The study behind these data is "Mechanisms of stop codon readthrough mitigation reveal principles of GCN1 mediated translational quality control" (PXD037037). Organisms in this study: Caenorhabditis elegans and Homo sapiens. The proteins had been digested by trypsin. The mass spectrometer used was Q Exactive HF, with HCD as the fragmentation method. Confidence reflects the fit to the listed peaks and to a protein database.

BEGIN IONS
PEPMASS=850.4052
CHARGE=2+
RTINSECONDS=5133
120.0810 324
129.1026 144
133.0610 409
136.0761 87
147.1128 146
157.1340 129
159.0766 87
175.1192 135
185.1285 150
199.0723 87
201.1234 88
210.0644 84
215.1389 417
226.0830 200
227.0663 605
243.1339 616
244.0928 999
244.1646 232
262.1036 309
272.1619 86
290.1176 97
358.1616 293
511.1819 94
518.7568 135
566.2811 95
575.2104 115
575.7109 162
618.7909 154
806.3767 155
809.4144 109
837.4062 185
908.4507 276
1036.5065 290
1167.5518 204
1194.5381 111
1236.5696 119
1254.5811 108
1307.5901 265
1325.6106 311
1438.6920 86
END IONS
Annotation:
y1+ +N 133.0610
y2+ +E 262.1036
b2+ +IE 243.1339
b3+ +D 358.1616
b7+ 837.4062
b8+ +A 908.4507
b9+ +Q 1036.5065
b9++ 518.7568
b10+ +M 1167.5518
b11+ +S 1254.5811
b12+ +A 1325.6106
b13+ +I 1438.6920
y2-H2O+ 244.0928
b11-H2O+ 1236.5696
b11-H2O++ 618.7909
a2+ 215.1389
a7+ 809.4144
AI-CO internal 157.1340
SA internal 159.0766
AI internal 185.1285
SAI internal 272.1619
MSA internal 290.1176
Proposed peptides:
1. IEDLTQHAQMSAIEN, 99%
Modified residues: none; Monoisotopic mass: 1698.7883 Da; Share of listed intensity explained: 64%; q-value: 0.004; Species: Caenorhabditis elegans